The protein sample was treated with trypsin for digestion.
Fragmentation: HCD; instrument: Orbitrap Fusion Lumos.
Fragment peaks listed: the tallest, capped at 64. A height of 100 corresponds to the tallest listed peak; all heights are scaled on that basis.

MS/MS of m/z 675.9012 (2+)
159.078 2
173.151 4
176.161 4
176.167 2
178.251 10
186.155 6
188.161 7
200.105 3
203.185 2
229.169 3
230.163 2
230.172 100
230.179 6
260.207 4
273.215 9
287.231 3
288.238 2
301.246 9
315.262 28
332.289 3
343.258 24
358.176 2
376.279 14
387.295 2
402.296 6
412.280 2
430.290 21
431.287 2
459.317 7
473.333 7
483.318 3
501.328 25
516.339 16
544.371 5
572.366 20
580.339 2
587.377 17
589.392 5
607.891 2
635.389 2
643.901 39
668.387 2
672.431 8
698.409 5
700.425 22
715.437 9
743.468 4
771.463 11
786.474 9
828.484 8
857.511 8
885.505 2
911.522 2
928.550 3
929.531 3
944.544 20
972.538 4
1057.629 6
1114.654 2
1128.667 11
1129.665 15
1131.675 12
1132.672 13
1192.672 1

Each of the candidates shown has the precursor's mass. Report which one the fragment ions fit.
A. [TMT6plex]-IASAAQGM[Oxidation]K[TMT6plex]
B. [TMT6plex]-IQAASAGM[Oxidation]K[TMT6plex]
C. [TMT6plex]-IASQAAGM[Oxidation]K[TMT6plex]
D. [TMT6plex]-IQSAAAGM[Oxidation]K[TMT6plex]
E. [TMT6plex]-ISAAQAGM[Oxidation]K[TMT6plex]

Pick E, [TMT6plex]-ISAAQAGM[Oxidation]K[TMT6plex].

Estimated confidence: 0.99
Marked peaks:
* 230.172 = cleaved tag
* 643.901 = precursor-CH4SO²⁺
* 315.262 = a1
* 501.328 = b3
* 343.258 = b1
* 700.425 = b5
* 430.290 = b2
* 572.366 = b4
* 944.544 = y8-CH4SO
* 587.377 = y4-CH4SO
* 516.339 = y3-CH4SO
* 376.279 = y1
* 771.463 = b6
* 786.474 = y6-CH4SO
* 715.437 = y5-CH4SO
* 857.511 = y7-CH4SO
* 828.484 = b7
* 672.431 = a5
* 459.317 = y2-CH4SO
* 473.333 = a3
* 402.296 = a2
* 544.371 = a4
* 743.468 = a6
* 483.318 = b3-H2O
* 911.522 = b8-CH4SO
* 412.280 = b2-H2O
* 580.339 = y3
* 358.176 = internal SAAQ